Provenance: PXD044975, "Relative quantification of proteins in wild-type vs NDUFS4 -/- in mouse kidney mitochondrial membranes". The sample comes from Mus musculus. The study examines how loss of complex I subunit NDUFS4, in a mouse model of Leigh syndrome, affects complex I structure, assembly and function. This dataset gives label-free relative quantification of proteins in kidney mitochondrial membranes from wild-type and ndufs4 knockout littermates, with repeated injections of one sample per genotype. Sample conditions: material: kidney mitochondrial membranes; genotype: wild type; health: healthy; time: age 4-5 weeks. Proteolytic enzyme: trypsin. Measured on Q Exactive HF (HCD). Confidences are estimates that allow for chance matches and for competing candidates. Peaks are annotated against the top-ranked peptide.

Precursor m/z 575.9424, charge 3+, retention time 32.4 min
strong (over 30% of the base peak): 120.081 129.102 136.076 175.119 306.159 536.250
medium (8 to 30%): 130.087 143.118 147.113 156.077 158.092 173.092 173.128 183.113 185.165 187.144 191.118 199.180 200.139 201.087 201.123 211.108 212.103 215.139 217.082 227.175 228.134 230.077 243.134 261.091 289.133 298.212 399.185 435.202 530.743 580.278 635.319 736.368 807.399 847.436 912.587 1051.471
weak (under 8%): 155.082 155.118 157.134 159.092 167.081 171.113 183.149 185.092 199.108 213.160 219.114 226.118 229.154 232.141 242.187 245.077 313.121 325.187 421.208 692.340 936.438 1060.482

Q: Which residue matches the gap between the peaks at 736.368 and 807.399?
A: They sit 71.031 apart, and that matches alanine (A) (residue mass 71.037).

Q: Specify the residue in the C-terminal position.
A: Arginine, i.e. R.

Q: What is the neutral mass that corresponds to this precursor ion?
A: Neutral mass = 3 × (m/z − 1.00728) = 1724.805 Da.

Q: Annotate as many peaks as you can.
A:
  120.081 immonium F
  536.250 y4
  306.159 y2
  175.119 y1
  635.319 y5
  736.368 y6
  228.134 b2
  1051.471 y9
  211.108 b2-NH3
  435.202 y3
  807.399 y7
  200.139 a2
  158.092 y1-NH3
  289.133 y2-NH3
  936.438 y8

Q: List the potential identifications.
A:
- LNDGFKDEATVTEMR - 99%

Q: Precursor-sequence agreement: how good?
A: That is an error of +0.8 ppm, since the calculated m/z is 575.9419.

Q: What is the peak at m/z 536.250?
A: Identity of m/z 536.250: y4 - the last 4 residues (TEMR), charge 1+.